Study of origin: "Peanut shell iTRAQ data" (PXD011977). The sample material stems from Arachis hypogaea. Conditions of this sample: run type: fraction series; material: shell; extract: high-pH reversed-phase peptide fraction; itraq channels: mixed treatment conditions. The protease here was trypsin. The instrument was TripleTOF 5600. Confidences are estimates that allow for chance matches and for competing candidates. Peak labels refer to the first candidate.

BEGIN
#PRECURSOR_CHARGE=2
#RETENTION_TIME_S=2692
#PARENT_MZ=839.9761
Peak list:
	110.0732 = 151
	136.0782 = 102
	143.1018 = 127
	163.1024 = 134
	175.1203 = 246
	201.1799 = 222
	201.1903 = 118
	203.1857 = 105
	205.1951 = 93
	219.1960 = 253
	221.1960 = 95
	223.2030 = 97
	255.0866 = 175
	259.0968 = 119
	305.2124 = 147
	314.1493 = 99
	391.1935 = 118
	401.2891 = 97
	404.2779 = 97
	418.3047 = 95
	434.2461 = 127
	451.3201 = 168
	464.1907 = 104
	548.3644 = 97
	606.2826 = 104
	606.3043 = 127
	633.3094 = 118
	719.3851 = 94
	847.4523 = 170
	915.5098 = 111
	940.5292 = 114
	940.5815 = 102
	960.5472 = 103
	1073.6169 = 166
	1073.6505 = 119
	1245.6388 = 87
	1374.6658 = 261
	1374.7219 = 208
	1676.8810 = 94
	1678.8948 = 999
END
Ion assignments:
175.1203 → y1 +R
391.1935 → y3 +SE
633.3094 → y5 +LE
847.4523 → y7 +TL
960.5472 → y8 +L
1073.6169 → y9 +I
606.3043 → b3 +[iTRAQ8plex]-EGD
719.3851 → b4 +I
915.5098 → b6-H2O
305.2124 → intact tag
Possible peptides: {"[iTRAQ8plex]-EGDILTLLESER": 0.99}
PTMs: an iTRAQ 8-plex tag on the N-terminus; Explained intensity: 23%; Bonds covered: 6 of 11; Protein match: 40S ribosomal protein S28 (Ahy_A02g004981, A0A445E5C3); Location: 94-105; Precursor neutral mass: 1677.938 Da; Residues the ladder does not order: E1-D3, T6-L7, L8-E9, S10-E11